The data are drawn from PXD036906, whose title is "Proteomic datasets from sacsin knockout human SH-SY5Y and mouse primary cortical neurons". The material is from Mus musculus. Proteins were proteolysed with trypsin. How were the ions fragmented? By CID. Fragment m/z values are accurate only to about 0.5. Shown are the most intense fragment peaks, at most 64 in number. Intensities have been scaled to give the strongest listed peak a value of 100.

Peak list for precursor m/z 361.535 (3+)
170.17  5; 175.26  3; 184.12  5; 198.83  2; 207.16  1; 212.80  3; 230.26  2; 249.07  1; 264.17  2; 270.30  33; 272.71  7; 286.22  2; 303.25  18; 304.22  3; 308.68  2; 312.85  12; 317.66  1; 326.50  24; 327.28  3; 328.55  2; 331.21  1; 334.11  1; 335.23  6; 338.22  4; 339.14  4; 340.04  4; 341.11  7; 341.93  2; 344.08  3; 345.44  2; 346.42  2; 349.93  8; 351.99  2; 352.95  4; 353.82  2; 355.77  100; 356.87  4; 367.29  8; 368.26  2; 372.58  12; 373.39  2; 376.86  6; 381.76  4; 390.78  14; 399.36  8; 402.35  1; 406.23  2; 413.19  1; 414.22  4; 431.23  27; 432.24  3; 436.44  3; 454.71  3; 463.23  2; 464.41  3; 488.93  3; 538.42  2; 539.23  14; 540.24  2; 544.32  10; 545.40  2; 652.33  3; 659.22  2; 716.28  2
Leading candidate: [TMT6plex]-HGDLQQR
Est. probability: 99%
Modifications: a TMT 6/10/11-plex tag on the N-terminus
Share of listed intensity explained: 64%
Bond coverage: 5 of 6
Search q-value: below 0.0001
Neutral mass: 1081.583 Da
Order not shown by the fragments: G2-D3
Marked peaks: 175.26: y1, 270.30: b3²⁺, 272.71: y4²⁺, 303.25: y2, 326.50: b4²⁺, 355.77: parent-H2O³⁺, 367.29: b1, 368.26: b1 iso1, 390.78: b5²⁺, 414.22: y3-NH3, 431.23: y3, 432.24: y3 iso1, 454.71: b6²⁺, 539.23: b3, 540.24: b3 iso1, 544.32: y4, 545.40: y4 iso1, 652.33: b4